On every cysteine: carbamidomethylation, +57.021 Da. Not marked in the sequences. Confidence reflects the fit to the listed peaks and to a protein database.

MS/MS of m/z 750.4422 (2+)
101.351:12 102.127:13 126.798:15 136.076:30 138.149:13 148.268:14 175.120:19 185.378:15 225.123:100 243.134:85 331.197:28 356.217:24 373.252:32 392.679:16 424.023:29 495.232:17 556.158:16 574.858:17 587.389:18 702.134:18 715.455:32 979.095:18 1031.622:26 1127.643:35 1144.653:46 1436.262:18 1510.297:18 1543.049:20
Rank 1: [Acetyl]-SLLNTTLQTLVVR
Conf.: almost certain
Formula: C66H118N18O21
Error: -1.4 ppm
Cleavages seen: 6 of 12
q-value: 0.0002
Taxon: Trypanosoma brucei
Order not fixed by the main ion series: S1-L2, N4-L7, T9-L10
Explained peaks:
* 225.123 = b2-H2O
* 243.134 = b2
* 1144.653 = y10
* 1127.643 = b10
* 715.455 = y6
* 373.252 = y3
* 356.217 = b3
* 175.120 = y1
* 587.389 = y5

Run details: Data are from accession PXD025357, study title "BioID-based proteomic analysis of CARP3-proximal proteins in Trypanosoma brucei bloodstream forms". In terms of species, the sample is from Trypanosoma brucei. The sample: material: cells; time: bloodstream form. The protease here was trypsin. MS/MS acquired on Q Exactive. Note that fragments of known charge are reported as if singly charged.